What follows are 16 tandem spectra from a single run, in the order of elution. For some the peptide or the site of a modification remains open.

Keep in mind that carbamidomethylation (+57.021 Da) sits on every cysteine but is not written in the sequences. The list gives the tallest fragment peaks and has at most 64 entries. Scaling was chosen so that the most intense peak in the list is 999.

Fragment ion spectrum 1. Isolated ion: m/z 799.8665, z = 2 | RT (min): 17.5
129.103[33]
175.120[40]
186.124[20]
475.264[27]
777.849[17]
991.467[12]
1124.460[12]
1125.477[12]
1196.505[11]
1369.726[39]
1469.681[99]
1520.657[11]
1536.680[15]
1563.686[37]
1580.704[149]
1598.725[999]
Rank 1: EAGKAEQVCEAQTR, carrying a sodium ion in place of a proton (+21.982 Da) at an undetermined site
P(correct): 0.40
Peak identities: 175.120 y1, 475.264 y4, 991.467 y8, 1124.460 b10, 1196.505 y10-NH3, 1469.681 y13, 1598.725 precursor

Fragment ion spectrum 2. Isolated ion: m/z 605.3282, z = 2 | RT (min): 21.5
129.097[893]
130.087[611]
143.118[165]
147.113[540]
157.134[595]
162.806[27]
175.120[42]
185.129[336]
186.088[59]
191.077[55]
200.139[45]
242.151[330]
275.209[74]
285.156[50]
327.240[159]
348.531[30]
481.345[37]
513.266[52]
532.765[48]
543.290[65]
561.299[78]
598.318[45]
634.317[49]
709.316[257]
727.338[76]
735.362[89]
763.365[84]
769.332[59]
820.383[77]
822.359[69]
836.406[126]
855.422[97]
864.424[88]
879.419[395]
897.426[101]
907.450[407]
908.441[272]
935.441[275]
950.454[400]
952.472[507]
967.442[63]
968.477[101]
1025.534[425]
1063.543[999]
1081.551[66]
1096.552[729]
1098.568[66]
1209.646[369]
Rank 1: LAGIQEETAKK with a sodium ion in place of a proton (+21.982 Da) (unlocalised)
P(correct): 0.90
Peak identities: 130.087 y1-NH3, 147.113 y1, 157.134 a2, 185.129 b2, 200.139 internal AK, 242.151 b3, 275.209 y2, 513.266 y9++, 634.317 b6, 735.362 a7, 763.365 b7, 855.422 y7, 907.450 a9, 935.441 b9, 1025.534 y9, 1063.543 b10, 1096.552 y10, 1209.646 precursor

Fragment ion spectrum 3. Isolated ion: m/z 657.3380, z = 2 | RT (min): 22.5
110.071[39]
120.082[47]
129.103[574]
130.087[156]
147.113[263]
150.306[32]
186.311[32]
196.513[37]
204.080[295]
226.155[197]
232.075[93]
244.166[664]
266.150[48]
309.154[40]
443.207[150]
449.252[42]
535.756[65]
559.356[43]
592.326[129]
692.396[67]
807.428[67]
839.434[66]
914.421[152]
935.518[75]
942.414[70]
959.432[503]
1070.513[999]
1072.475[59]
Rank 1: CAFKDNLAKPK with a sodium ion in place of a proton (+21.982 Da) (unlocalised)
P(correct): 0.90
Peak identities: 120.082 F immonium, 129.103 y1-H2O, 130.087 y1-NH3, 147.113 y1, 204.080 a2, 226.155 y2-H2O, 232.075 b2, 244.166 y2, 535.756 b9++, 807.428 y7, 914.421 a8, 935.518 y8, 942.414 b8, 1070.513 b9

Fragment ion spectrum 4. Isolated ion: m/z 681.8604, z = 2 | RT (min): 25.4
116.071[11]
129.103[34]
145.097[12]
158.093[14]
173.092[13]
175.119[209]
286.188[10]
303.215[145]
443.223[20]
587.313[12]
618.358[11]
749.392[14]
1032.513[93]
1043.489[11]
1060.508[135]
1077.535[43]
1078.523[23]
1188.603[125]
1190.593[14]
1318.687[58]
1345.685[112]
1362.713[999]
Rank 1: ATLQNNLPGEKR with a sodium ion in place of a proton (+21.982 Da) (unlocalised)
P(correct): 0.40
Peak identities: 145.097 a2, 158.093 y1-NH3, 173.092 b2, 175.119 y1, 286.188 y2-NH3, 303.215 y2, 1032.513 a10, 1043.489 b10-NH3, 1060.508 b10, 1077.535 y9, 1188.603 b11, 1362.713 precursor

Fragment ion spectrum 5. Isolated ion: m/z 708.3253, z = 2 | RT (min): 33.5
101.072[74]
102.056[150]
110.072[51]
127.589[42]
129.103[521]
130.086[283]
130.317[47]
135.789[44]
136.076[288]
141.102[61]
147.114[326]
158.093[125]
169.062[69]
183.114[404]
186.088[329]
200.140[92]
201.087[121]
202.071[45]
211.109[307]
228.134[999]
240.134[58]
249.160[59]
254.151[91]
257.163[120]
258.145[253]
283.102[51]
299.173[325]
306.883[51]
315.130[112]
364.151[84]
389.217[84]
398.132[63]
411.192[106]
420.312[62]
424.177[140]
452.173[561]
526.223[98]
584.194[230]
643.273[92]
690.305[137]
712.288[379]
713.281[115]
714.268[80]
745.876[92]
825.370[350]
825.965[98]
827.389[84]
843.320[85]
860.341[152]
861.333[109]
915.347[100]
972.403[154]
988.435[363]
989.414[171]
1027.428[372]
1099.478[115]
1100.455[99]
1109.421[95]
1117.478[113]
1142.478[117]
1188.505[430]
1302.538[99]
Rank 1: LNAEYIGEDNQK with a sodium ion in place of a proton (+21.982 Da); the site is not settled
P(correct): 0.90
Peak identities: 101.072 Q immonium, 102.056 E immonium, 129.103 y1-H2O, 130.086 y1-NH3, 136.076 Y immonium, 147.114 y1, 158.093 internal NA-CO, 186.088 internal NA, 200.140 a2, 201.087 internal AE, 211.109 b2-NH3, 228.134 b2, 257.163 y2-H2O, 258.145 y2-NH3, 299.173 b3, 315.130 internal NAE, 364.151 internal AEY, 389.217 y3, 411.192 b4-NH3, 526.223 y4, 643.273 y11-NH3++, 712.288 y6, 825.370 y7, 988.435 y8, 1027.428 b9, 1099.478 y9-H2O, 1100.455 y9-NH3, 1117.478 y9, 1188.505 y10, 1302.538 y11

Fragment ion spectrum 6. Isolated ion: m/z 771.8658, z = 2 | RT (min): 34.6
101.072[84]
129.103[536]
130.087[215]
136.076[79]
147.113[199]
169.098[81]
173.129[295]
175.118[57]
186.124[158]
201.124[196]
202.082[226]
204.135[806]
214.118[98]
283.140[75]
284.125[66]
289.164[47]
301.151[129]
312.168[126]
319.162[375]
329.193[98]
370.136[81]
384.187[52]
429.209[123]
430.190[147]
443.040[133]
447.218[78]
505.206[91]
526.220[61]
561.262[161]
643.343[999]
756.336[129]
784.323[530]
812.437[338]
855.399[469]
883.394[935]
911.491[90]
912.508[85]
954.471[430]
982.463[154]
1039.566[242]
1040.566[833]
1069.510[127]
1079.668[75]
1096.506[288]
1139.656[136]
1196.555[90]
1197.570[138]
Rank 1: DRDYYAVVNQN(deam)GK
P(correct): 0.99
Bond coverage: 7 of 12
Peak identities: 101.072 Q immonium, 129.103 y1-H2O, 130.087 y1-NH3, 136.076 Y immonium, 147.113 y1, 186.124 y2-H2O, 204.135 y2, 301.151 y3-H2O, 319.162 y3, 370.136 b3-NH3, 429.209 y4-H2O, 430.190 y4-NH3, 447.218 y4, 561.262 y5, 756.336 a6, 784.323 b6, 855.399 a7, 883.394 b7, 954.471 a8, 982.463 b8, 1096.506 b9

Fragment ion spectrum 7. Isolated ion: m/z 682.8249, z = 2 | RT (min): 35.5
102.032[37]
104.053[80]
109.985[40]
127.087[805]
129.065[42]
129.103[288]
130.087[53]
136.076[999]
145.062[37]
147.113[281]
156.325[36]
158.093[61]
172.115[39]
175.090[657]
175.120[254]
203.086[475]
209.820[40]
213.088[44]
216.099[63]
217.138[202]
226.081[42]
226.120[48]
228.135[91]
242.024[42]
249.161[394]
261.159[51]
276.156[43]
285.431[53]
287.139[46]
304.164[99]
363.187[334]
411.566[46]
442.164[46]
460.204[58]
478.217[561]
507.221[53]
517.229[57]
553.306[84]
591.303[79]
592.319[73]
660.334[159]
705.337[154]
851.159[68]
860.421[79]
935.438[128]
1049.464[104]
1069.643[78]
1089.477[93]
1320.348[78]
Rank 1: AMINTENLN(deam)SEK
P(correct): 0.99
Bond coverage: 9 of 11
Peak identities: 104.053 M immonium, 129.103 y1-H2O, 130.087 y1-NH3, 147.113 y1, 175.090 a2, 203.086 b2, 276.156 y2, 363.187 y3, 460.204 y4-H2O, 478.217 y4, 591.303 y5, 705.337 y6, 935.438 y8, 1049.464 y9, 1089.477 b10

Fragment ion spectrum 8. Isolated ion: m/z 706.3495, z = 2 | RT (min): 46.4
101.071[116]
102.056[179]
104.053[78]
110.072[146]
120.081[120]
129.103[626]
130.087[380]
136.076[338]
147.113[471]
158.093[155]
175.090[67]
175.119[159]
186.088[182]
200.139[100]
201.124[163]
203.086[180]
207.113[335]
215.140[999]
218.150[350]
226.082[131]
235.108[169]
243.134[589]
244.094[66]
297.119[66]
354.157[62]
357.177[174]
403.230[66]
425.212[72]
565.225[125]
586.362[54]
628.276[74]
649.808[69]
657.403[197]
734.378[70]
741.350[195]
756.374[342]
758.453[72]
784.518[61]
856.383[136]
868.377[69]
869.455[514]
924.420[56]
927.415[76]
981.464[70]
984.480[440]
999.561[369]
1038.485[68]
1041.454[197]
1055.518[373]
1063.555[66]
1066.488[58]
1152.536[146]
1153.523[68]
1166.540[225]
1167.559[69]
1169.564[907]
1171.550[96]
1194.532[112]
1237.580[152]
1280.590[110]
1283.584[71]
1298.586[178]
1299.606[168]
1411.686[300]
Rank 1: LENADISMLGQAK + a sodium ion in place of a proton (+21.982 Da) (site open)
P(correct): 0.90
Peak identities: 101.071 Q immonium, 102.056 E immonium, 104.053 M immonium, 129.103 y1-H2O, 130.087 y1-NH3, 147.113 y1, 158.093 internal NA-CO, 186.088 internal NA, 200.139 y2-H2O, 201.124 y2-NH3, 215.140 a2, 218.150 y2, 226.082 internal EN-H2O, 243.134 b2, 244.094 internal EN, 357.177 b3, 403.230 y4, 565.225 b5, 649.808 y12++, 984.480 y9, 1038.485 y10-NH3, 1055.518 y10, 1066.488 b10, 1152.536 y11-NH3, 1169.564 y11, 1280.590 y12-H2O, 1411.686 precursor

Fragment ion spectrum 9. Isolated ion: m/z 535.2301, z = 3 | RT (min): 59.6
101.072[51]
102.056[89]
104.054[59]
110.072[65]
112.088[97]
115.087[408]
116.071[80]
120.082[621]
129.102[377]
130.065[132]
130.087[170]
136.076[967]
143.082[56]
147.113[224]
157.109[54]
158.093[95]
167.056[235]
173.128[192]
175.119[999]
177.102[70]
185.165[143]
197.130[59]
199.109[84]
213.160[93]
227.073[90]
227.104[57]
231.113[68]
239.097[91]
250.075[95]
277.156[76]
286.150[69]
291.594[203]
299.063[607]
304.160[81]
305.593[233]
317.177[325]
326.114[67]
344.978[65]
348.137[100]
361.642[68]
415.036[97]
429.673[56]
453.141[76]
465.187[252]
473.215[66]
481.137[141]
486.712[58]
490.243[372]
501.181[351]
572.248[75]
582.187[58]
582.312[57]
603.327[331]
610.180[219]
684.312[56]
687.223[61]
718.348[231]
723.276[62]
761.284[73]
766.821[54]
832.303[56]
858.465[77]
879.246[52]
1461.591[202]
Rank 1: AAGNEEIYDIWER and a calcium ion in place of two protons (+37.947 Da), position not fixed by the fragments
P(correct): 0.90
Peak identities: 102.056 E immonium, 112.088 R-NH3 immonium, 115.087 a2, 136.076 Y immonium, 143.082 b2, 157.109 y1-H2O, 158.093 y1-NH3, 175.119 y1, 277.156 internal IY, 286.150 y2-H2O, 304.160 y2, 453.141 a5, 473.215 y3-NH3, 481.137 b5, 490.243 y3, 582.187 a6, 603.327 y4, 610.180 b6, 718.348 y5, 766.821 y12++, 1461.591 y11

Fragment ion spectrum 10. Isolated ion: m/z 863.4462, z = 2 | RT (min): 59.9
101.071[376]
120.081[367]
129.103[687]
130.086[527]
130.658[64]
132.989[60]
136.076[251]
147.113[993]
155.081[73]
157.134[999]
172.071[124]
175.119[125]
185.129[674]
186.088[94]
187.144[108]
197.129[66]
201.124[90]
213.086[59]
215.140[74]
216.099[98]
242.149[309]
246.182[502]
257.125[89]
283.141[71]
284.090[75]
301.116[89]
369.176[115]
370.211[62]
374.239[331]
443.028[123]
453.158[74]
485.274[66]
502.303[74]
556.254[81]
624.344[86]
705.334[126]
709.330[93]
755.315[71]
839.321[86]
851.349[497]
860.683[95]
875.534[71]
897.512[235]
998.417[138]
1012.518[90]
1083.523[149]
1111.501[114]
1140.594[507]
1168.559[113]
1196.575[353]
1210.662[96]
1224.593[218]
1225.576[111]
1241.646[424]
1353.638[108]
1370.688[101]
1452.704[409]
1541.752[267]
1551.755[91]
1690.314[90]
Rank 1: ALGNETGADFLLQGAVK and a sodium ion in place of a proton (+21.982 Da), position not fixed by the fragments
P(correct): 0.90
Peak identities: 101.071 Q immonium, 120.081 F immonium, 129.103 y1-H2O, 130.086 y1-NH3, 147.113 y1, 157.134 a2, 172.071 internal GN, 185.129 b2, 186.088 internal QG, 242.149 b3, 246.182 y2, 257.125 internal QGA, 301.116 internal GNE, 370.211 internal LQGA, 374.239 y4, 485.274 y5-NH3, 502.303 y5, 851.349 b9, 875.534 y8, 998.417 b10, 1111.501 b11, 1140.594 y11, 1224.593 b12, 1241.646 y12, 1370.688 y13, 1541.752 y15

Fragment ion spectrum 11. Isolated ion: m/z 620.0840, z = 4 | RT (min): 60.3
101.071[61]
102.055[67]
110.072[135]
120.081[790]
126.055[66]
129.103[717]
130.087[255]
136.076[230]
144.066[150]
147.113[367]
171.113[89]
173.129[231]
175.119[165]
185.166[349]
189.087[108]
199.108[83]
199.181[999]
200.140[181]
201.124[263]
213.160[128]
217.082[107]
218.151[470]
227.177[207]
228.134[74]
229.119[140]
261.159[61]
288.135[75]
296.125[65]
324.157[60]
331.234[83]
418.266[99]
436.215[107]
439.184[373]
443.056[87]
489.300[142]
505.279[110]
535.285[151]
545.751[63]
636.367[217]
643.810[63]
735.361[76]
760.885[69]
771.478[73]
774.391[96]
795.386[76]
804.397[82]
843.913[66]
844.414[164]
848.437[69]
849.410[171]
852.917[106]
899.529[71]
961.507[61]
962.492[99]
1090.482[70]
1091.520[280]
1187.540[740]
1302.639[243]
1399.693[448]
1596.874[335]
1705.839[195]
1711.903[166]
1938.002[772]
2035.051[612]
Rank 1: IIDTPPEN(deam)GHRPSVDVLFASIAK
P(correct): 0.85
Bond coverage: 11 of 22
Peak identities: 102.055 E immonium, 110.072 H immonium, 120.081 F immonium, 129.103 y1-H2O, 130.087 y1-NH3, 147.113 y1, 171.113 internal TP-CO, 185.166 internal VL-CO, 189.087 internal DT-CO, 199.108 internal TP, 199.181 a2, 200.140 y2-H2O, 201.124 y2-NH3, 213.160 internal VL, 217.082 internal DT, 218.151 y2, 227.177 b2, 229.119 internal ID, 261.159 internal LF, 324.157 internal PPE, 331.234 y3, 418.266 y4, 439.184 internal PPEN(deam), 489.300 y5, 636.367 y6, 1596.874 y15, 1711.903 y16, 1938.002 y18, 2035.051 y19

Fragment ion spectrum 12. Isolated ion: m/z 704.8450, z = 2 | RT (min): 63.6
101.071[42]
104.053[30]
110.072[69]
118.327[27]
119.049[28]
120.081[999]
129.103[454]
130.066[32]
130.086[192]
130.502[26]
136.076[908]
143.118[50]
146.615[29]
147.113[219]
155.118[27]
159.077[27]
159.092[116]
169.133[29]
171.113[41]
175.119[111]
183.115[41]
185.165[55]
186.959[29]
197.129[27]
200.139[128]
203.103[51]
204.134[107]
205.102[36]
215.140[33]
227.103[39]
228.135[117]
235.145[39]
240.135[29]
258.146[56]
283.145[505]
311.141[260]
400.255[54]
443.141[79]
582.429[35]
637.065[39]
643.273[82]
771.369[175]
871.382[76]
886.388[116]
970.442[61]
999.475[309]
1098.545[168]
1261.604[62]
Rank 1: FYVIDAMSIAEK and a sodium ion in place of a proton (+21.982 Da), position not fixed by the fragments
P(correct): 0.90
Peak identities: 104.053 M immonium, 120.081 F immonium, 129.103 y1-H2O, 130.086 y1-NH3, 136.076 Y immonium, 147.113 y1, 283.145 a2, 311.141 b2, 771.369 y7, 886.388 y8, 999.475 y9, 1098.545 y10, 1261.604 y11

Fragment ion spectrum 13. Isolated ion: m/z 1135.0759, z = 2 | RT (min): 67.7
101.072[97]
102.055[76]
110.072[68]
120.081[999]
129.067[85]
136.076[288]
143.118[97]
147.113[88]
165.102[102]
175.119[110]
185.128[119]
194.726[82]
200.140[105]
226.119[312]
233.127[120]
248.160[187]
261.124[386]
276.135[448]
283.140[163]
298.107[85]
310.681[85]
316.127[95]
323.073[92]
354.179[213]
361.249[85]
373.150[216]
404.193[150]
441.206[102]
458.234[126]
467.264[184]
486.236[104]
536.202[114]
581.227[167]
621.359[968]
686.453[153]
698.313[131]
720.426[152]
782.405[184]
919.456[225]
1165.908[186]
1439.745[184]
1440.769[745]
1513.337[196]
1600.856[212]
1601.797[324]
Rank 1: DSTNYSPQGAITVDVVPYITK at M+1
P(correct): 0.80
Peak identities: 101.072 Q immonium, 136.076 Y immonium, 147.113 y1, 248.160 y2, 283.140 internal PQG, 354.179 internal PQGA, 361.249 y3, 467.264 internal PQGAI, 581.227 b5, 621.359 y5, 720.426 y6

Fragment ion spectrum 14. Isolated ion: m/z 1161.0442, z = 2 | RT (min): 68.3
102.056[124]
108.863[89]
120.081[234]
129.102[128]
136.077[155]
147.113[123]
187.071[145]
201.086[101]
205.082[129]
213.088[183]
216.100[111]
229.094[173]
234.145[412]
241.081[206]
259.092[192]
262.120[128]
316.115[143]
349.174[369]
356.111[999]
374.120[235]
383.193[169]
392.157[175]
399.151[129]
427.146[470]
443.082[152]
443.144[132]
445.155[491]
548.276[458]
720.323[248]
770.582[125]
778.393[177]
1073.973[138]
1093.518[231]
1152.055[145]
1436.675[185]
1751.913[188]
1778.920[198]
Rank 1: EEDAIGATVVQDWENTTIDSK
P(correct): 0.90
Bond coverage: 8 of 20
Peak identities: 102.056 a1, 129.102 y1-H2O, 147.113 y1, 187.071 internal DA, 216.100 internal NT, 234.145 y2, 241.081 b2-H2O, 259.092 b2, 316.115 internal EDA, 349.174 y3, 356.111 b3-H2O, 374.120 b3, 427.146 b4-H2O, 445.155 b4, 778.393 y7, 1093.518 y9, 1152.055 precursor-H2O++

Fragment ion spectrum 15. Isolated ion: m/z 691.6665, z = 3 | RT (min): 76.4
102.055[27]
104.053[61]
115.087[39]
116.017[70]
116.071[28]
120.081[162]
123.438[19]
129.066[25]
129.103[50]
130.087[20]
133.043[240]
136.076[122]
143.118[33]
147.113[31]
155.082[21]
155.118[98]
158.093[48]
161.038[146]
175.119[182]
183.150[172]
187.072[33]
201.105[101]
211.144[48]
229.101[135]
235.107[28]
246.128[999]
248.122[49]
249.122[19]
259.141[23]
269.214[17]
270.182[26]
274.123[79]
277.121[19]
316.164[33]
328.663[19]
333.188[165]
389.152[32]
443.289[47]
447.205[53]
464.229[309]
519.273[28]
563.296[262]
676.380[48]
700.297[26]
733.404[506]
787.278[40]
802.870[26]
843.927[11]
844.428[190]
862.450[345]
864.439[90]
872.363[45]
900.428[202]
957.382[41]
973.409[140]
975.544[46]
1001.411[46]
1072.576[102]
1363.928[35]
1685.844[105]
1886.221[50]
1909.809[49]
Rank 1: CIDTSMGLTPLEGLVMGTR and a sodium ion in place of a proton (+21.982 Da), position not fixed by the fragments
P(correct): 0.90
Peak identities: 102.055 E immonium, 104.053 M immonium, 133.043 a1, 158.093 y1-NH3, 175.119 y1, 183.150 internal PL-CO, 187.072 internal EG, 211.144 internal PL, 246.128 a2, 259.141 y2-NH3, 270.182 internal GLV, 274.123 b2, 316.164 y3-NH3, 333.188 y3, 447.205 y4-NH3, 464.229 y4, 563.296 y5, 676.380 y6, 733.404 y7, 787.278 b7, 844.428 y8-H2O, 862.450 y8, 900.428 y17++, 973.409 a9, 975.544 y9, 1001.411 b9, 1072.576 y10

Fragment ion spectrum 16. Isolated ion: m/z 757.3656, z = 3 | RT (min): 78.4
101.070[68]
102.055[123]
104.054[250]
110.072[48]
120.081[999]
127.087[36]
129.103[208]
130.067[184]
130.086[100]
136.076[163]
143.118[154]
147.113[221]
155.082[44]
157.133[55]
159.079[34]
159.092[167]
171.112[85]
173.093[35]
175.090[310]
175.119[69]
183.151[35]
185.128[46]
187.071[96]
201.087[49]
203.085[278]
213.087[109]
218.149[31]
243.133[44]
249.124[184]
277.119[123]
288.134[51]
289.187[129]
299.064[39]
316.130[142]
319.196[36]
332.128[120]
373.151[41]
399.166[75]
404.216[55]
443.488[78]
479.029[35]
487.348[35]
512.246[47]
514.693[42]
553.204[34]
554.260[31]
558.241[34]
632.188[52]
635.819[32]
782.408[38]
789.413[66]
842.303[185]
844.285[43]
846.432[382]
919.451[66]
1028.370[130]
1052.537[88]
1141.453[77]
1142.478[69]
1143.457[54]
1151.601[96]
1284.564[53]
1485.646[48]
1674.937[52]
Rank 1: MAEFEPDWIVAIGGGSALDAAK with a sodium ion in place of a proton (+21.982 Da); the site is not settled
P(correct): 0.90
Peak identities: 102.055 E immonium, 104.054 M immonium, 120.081 F immonium, 129.103 y1-H2O, 130.086 y1-NH3, 143.118 internal VA-CO, 147.113 y1, 157.133 internal AI-CO, 159.092 W immonium, 171.112 internal VA, 173.093 internal AE-CO, 175.090 a2, 185.128 internal AI, 187.071 internal DA, 201.087 internal AE, 203.085 b2, 213.087 internal PD, 218.149 y2, 249.124 internal EF-CO, 277.119 internal EF, 289.187 y3, 332.128 b3, 399.166 internal PDW, 404.216 y4, 789.413 y9, 842.303 b7, 846.432 y10, 1028.370 b8, 1141.453 b9

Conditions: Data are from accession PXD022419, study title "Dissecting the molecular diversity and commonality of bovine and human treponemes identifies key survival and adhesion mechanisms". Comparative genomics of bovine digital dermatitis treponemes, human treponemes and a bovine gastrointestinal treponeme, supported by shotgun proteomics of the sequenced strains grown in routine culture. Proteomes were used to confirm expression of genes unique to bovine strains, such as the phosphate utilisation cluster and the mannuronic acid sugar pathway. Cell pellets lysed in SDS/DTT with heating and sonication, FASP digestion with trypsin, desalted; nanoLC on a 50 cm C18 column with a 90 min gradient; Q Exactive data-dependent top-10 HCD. Sample details: material: cell pellet. The enzyme used for digestion was trypsin. Spectrometer: Q Exactive.